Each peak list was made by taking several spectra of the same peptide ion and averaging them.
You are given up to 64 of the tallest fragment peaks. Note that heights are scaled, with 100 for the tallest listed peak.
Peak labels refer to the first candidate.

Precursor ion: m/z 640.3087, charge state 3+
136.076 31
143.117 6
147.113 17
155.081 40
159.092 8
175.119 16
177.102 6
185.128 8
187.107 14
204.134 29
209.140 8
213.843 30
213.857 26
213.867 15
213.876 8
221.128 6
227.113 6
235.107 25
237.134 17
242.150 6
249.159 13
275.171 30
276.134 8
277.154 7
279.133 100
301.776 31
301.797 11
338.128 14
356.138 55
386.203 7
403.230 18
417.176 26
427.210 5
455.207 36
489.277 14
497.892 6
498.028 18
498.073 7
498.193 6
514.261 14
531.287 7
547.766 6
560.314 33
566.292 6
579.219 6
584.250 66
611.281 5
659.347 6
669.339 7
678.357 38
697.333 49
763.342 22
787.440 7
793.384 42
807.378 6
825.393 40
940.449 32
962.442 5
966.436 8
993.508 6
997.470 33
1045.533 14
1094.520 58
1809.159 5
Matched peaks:
147.11	y1+ +K
204.13	y2+ +G
275.17	y3+ +A
403.23	y4+ +Q
531.29	y5+ +Q
678.36	y6+ +F
793.38	y7+ +D
940.45	y8+ +F
997.47	y9+ +G
1094.52	y10+ +P
547.77	y10++
356.14	b3+ +MSH
455.21	b4+ +V
584.25	b5+ +E
697.33	b6+ +L
825.39	b7+ +Q
187.11	y2-NH3+
386.20	y4-NH3+
514.26	y5-NH3+
338.13	b3-H2O+
807.38	b7-H2O+
962.44	b9-NH3+
427.21	a4+
669.34	a6+
155.08	int PG
209.14	int HV-CO
237.13	int HV
242.15	int LQ
276.13	int FQ
417.18	int PGFD
Leading candidate: MSHVELQPGFDFQQAGK
Match probability: 99%
Lower-ranked matches: none
Mods: none
Chemical formula: C85H127N23O26S
Theoretical neutral mass: 1917.9043 Da
Protein: Arabinose 5-phosphate isomerase KdsD (kdsD, P45395)
Location: 1-17
Species: Escherichia coli

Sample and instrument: Sample origin: Escherichia coli. MS2 fragmentation method: HCD.